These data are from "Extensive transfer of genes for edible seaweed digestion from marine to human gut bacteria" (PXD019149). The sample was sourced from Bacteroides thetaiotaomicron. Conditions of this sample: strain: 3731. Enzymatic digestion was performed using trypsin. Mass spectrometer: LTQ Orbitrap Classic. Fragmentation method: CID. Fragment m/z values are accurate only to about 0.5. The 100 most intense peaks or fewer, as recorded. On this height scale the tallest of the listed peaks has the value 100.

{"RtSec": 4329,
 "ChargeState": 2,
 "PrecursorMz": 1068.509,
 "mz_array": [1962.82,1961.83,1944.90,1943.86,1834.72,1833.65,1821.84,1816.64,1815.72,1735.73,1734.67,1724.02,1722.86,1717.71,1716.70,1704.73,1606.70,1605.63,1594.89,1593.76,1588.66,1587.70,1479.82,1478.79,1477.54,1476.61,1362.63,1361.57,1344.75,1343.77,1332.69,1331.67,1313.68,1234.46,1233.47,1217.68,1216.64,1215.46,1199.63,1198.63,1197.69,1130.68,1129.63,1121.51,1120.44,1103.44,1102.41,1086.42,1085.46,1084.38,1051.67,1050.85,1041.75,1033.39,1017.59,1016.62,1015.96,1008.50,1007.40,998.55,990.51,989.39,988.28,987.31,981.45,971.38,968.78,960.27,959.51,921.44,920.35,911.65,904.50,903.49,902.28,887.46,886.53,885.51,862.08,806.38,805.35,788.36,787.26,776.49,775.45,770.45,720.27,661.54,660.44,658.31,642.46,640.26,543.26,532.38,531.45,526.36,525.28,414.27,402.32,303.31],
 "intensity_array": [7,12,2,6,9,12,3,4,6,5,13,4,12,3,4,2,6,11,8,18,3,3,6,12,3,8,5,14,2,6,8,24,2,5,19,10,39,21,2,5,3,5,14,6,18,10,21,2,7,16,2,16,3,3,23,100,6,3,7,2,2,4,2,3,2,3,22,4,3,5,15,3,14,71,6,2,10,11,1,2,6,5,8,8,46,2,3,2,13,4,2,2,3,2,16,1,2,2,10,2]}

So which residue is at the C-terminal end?
Arginine (R)

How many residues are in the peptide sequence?
The peptide is 18 residues long.

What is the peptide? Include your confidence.
TVNVEDFDSIIQDEEVQR
Assignment confidence: 99%

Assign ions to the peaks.
303.31 → y2
402.32 → y3
414.27 → b4
525.28 → b5-H2O
531.45 → y4
532.38 → y4 M+1
543.26 → b5
640.26 → b6-H2O
642.46 → y5-H2O
658.31 → b6
660.44 → y5
661.54 → y5 M+1
775.45 → y6
776.49 → y6 M+1
787.26 → b7-H2O
805.35 → b7
806.38 → b7 M+1
885.51 → y7-H2O
902.28 → b8-H2O
903.49 → y7
904.50 → y7 M+1
911.65 → y15++
920.35 → b8
921.44 → b8 M+1
968.78 → y16++
989.39 → b9-H2O
998.55 → y8-H2O
1007.40 → b9
1008.50 → b9 M+1
1016.62 → y8
1017.59 → y8 M+1
1102.41 → b10-H2O
1103.44 → b10-H2O M+1
1120.44 → b10
1121.51 → b10 M+1
1129.63 → y9
1130.68 → y9 M+1
1198.63 → y10-H2O
1215.46 → b11-H2O
1216.64 → y10
1217.68 → y10 M+1
1233.47 → b11
1234.46 → b11 M+1
1313.68 → y11-H2O
1331.67 → y11
1332.69 → y11 M+1
1343.77 → b12-H2O
1361.57 → b12
1362.63 → b12 M+1
1476.61 → b13
1477.54 → b13 M+1
1478.79 → y12
1479.82 → y12 M+1
1587.70 → b14-H2O
1593.76 → y13
1594.89 → y13 M+1
1605.63 → b14
1606.70 → b14 M+1
1704.73 → y14-H2O
1716.70 → b15-H2O
1722.86 → y14
1724.02 → y14 M+1
1734.67 → b15
1735.73 → b15 M+1
1815.72 → b16-H2O
1816.64 → b16-H2O M+1
1821.84 → y15
1833.65 → b16
1834.72 → b16 M+1
1943.86 → b17-H2O
1961.83 → b17
1962.82 → b17 M+1